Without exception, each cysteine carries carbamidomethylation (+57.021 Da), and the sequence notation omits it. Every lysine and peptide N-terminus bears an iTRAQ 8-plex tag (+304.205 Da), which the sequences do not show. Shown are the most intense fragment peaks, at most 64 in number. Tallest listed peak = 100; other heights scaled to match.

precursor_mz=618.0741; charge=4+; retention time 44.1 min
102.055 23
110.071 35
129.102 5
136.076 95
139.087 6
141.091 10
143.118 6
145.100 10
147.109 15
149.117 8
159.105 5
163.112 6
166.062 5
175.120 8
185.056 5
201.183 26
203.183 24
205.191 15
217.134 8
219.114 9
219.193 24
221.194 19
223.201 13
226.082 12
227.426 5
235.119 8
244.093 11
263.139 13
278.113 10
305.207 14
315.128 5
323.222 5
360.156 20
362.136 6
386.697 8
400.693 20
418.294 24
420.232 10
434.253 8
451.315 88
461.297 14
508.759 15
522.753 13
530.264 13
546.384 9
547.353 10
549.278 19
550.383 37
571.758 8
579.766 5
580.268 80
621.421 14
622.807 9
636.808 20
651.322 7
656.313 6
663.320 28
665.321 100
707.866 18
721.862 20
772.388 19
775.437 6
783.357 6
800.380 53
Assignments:
b9(2+)	665.321
imm Y	136.076
y1	451.315
b7(2+)	580.268
b4	800.380
y2	550.383
imm H	110.071
b3	663.320
imm E	102.055
b8(2+)	636.808
b4(2+)	400.693
b10(2+)	721.862
PFD internal	360.156
b2	549.278
a4	772.388
y3	621.421
b6(2+)	522.753
NE-H2O internal	226.082
NE internal	244.093
YN internal	278.113
b7-NH3(2+)	571.758
b1	434.253
HP internal	235.119
b4-NH3	783.357
b9-H2O(2+)	656.313
NEA internal	315.128
Rank 1: EDNHPFDLGLYNEAVK - 0.99
Formula: C97[13C]14H169N27[15N]2O34; Precursor error: -5.0 ppm; Matched intensity: 64%; Order not fixed by the main ion series: P5-F6, Y11-E13

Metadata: Taxonomy: Capra hircus. Experimental condition: strain: Anhui white goat; material: ovary; itraq mix: prepubertal and pubertal ovaries. The enzyme used for digestion was trypsin. MS/MS acquired on Q Exactive HF.